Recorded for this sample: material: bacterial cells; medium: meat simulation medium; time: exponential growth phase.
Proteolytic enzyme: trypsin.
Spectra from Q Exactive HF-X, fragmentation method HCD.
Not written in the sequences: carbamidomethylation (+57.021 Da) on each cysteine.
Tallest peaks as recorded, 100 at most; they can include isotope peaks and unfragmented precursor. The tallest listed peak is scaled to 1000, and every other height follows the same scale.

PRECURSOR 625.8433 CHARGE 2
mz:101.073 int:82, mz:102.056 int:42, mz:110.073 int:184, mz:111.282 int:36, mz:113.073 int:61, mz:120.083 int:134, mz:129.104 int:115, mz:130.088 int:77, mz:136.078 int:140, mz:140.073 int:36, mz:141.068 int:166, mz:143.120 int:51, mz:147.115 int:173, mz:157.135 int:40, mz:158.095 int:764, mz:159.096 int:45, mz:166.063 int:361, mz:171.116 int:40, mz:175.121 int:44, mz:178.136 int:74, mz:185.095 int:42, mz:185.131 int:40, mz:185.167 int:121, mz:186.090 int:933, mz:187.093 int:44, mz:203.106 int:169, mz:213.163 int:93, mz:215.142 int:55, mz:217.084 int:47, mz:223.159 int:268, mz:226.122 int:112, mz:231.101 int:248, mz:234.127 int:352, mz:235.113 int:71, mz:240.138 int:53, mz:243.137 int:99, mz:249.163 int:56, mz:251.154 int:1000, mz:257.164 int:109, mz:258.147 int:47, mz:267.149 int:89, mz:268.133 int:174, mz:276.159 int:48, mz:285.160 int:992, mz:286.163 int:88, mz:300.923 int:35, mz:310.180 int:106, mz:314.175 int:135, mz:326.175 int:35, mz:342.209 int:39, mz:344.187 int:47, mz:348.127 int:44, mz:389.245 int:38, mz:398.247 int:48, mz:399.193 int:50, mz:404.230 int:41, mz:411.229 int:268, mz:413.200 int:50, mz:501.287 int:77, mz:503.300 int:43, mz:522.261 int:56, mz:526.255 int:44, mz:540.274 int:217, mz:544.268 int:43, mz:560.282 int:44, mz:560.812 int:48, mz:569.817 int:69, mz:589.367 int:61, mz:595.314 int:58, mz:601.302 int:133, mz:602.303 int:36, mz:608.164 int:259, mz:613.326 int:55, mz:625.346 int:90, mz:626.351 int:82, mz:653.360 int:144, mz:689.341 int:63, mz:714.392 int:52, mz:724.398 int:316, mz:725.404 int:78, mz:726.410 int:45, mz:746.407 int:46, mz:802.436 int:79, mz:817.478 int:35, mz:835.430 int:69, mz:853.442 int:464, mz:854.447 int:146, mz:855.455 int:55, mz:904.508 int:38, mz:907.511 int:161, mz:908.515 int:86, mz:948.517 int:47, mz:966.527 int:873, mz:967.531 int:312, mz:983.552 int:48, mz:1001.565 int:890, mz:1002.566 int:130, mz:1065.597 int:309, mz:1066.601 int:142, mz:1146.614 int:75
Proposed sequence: NAVLEAIETYK (secure)
Mods: none | Calculated mass: 1249.6554 Da | Mass error: +13.3 ppm | Intensity explained: 58% | Cleavages seen: 9 of 10 | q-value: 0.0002 | Source protein: Glutamyl-tRNA(Gln) amidotransferase subunit A (gatA, A0A5F0MIG2) | Order not fixed by the main ion series: N1-A2
Annotation:
immonium E	102.056
y1-H2O	129.104
y1-NH3	130.088
immonium Y	136.078
int AV-CO	143.120
y1	147.115
int AI-CO	157.135
a2	158.095
a2+i	159.096
int AV	171.116
int AI	185.131
int VL-CO	185.167
b2	186.090
b2+i	187.093
int ET-CO	203.106
int VL	213.163
int LE-CO	215.142
int ET	231.101
int LE	243.137
a3	257.164
b3-H2O	267.149
b3-NH3	268.133
b3	285.160
b3+i	286.163
y2	310.180
int LEA	314.175
int IET-H2O	326.175
int VLE	342.209
int IET	344.187
b4	398.247
y3	411.229
y4-H2O	522.261
y4	540.274
y5	653.360
y6	724.398
y6+i	725.404
y6+2i	726.410
y7-H2O	835.430
y7	853.442
y7+i	854.447
y7+2i	855.455
y8-H2O	948.517
y8	966.527
y8+i	967.531
y9	1065.597
y9+i	1066.601